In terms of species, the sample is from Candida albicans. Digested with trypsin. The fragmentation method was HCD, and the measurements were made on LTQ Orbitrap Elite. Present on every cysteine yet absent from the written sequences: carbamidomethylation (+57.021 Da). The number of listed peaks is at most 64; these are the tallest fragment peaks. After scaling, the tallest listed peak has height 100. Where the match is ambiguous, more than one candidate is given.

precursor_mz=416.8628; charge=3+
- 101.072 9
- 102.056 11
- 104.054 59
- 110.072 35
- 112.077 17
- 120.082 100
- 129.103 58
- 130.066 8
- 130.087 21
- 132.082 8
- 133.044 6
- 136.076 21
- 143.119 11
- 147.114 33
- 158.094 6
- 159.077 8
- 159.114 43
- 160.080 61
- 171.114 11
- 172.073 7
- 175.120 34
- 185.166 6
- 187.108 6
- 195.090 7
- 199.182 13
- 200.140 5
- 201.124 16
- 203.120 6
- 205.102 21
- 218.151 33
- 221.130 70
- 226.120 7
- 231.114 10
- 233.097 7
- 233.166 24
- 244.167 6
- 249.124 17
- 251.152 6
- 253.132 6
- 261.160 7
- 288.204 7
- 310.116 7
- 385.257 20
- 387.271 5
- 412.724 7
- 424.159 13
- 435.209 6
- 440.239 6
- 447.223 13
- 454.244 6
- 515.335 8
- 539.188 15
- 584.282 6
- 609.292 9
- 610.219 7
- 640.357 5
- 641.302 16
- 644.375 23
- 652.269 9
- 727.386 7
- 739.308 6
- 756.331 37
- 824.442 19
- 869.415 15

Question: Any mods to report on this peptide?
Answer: No reportable modification.

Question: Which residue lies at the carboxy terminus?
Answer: K = lysine.

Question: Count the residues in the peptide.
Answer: Residues: 11.

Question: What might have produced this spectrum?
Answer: MTFIDGHNDAK
Confidence in the match: confident, 99%

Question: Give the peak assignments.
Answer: 104.05 = imm(M), 110.07 = imm(H), 120.08 = imm(F), 129.10 = y1-H2O, 130.09 = y1-NH3, 147.11 = y1, 200.14 = y2-H2O, 201.12 = y2-NH3, 205.10 = a2, 218.15 = y2, 233.10 = b2, 310.12 = internal-DGH, 424.16 = internal-DGHN, 435.21 = y8^2, 447.22 = y4, 584.28 = y5, 641.30 = y6, 739.31 = y7-NH3, 756.33 = y7, 869.42 = y8